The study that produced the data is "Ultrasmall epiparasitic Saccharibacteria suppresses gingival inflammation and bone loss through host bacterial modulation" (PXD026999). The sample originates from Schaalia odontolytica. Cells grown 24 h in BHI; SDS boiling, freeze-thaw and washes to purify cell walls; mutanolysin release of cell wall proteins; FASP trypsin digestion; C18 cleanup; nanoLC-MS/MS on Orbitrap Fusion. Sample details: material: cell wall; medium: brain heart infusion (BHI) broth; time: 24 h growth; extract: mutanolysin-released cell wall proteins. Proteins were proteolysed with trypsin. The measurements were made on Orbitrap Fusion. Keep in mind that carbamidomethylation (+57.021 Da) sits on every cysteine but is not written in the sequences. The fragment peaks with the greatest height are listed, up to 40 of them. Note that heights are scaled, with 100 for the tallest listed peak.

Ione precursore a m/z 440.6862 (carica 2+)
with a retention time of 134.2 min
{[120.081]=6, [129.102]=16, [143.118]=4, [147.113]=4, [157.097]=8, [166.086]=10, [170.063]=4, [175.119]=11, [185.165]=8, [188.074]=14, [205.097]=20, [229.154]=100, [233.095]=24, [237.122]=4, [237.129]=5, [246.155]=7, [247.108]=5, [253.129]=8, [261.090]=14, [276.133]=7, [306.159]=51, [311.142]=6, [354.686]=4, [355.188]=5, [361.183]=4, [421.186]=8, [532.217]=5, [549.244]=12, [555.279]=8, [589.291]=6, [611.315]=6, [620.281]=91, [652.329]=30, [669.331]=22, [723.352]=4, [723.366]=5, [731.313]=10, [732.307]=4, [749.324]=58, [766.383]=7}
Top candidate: MEAQDMR
Probability: 99%
Modified residues: none
Calculated monoisotopic mass: 879.3579 Da
Precursor error: -0.0 ppm
Matched intensity: 45%
Measured neutral mass: 879.358 Da
Residues whose order the peaks leave open: none
Ions assigned: 620.281 -> y5, 749.324 -> y6, 306.159 -> y2, 233.095 -> a2, 261.090 -> b2, 549.244 -> y4, 175.119 -> y1, 731.313 -> y6-H2O, 421.186 -> y3, 532.217 -> y4-NH3